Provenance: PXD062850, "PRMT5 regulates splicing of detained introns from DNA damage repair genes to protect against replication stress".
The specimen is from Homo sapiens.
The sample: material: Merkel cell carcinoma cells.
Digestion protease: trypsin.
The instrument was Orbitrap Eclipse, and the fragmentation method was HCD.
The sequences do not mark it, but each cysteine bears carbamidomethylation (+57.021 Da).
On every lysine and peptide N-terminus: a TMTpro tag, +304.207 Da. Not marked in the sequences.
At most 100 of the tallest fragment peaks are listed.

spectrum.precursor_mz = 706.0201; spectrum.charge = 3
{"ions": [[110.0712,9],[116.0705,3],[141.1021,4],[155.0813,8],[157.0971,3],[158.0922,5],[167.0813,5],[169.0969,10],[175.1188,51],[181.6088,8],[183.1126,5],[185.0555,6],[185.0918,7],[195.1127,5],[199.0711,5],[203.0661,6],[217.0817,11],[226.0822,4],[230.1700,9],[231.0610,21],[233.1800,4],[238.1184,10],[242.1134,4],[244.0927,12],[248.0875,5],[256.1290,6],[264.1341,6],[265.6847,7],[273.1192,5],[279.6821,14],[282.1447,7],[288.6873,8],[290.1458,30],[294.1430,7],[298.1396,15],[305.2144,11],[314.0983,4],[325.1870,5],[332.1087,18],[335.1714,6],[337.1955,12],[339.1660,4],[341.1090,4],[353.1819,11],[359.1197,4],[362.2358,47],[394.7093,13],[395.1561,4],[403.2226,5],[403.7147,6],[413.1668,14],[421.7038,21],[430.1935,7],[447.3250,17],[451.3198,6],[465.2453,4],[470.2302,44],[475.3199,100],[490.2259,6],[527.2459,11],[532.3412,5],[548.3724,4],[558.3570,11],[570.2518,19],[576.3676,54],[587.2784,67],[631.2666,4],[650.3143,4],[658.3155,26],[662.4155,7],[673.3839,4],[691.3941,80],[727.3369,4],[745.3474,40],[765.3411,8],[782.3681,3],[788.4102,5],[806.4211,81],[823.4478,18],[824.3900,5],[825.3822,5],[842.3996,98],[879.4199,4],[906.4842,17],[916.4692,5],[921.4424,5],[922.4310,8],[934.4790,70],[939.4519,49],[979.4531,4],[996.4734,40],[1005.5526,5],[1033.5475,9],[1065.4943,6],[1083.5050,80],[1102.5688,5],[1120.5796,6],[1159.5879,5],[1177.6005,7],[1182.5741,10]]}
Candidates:
- GLTDDQVSGPPSAPAEDR (99%)
Modifications: only the fixed ones | Theoretical neutral mass: 2115.0405 Da | Share of listed intensity explained: 87% | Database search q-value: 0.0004 | Neutral mass: 2115.038 Da | Specificity: one end was not made by the enzyme | Stretches of unproven order: A15-E16
Annotated peaks: 475.32 = b2 | 842.40 = y8 | 806.42 = b5 | 1083.51 = y11 | 691.39 = b4 | 934.48 = b6 | 587.28 = y5 | 576.37 = b3 | 175.12 = y1 | 939.45 = y9 | 362.24 = b1 | 470.23 = y9^2 | 996.47 = y10 | 745.35 = y7 | 290.15 = y2 | 658.32 = y6 | 421.70 = y8^2 | 231.06 = int DD | 570.25 = y5-NH3 | 332.11 = int TDD | 447.33 = a2 | 906.48 = a6 | 298.14 = int PAE | 413.17 = int PAED | 244.09 = int DQ | 558.36 = b3-H2O | 217.08 = int TD | 305.21 = tag ion | 353.18 = int PPSA | 169.10 = int AP | 238.12 = int PSA-H2O | 1182.57 = y12 | 1033.55 = b7 | 922.43 = y9-NH3 | 155.08 = int GP | 294.14 = y5^2 | 282.14 = int PPS | 1177.60 = b9 | 430.19 = int DQVS | 185.09 = int PS | 264.13 = int PPS-H2O | 203.07 = int DD-CO | 1065.49 = y11-H2O | 256.13 = int PSA | 1120.58 = b8 | 490.23 = y4 | 1005.55 = a7 | 788.41 = b5-H2O | 199.07 = int TD-H2O | 824.39 = y8-H2O | 921.44 = y9-H2O | 167.08 = int PS-H2O | 195.11 = int PP | 1159.59 = b9-H2O | 158.09 = y1-NH3 | 1102.57 = b8-H2O | 273.12 = y2-NH3 | 916.47 = b6-H2O | 359.12 = int DDQ | 141.10 = int AP-CO | 314.10 = int TDD-H2O | 548.37 = a3 | 242.11 = int SGP | 727.34 = y7-H2O | 673.38 = b4-H2O | 979.45 = y10-NH3 | 339.17 = int SGPP | 157.10 = int PS-CO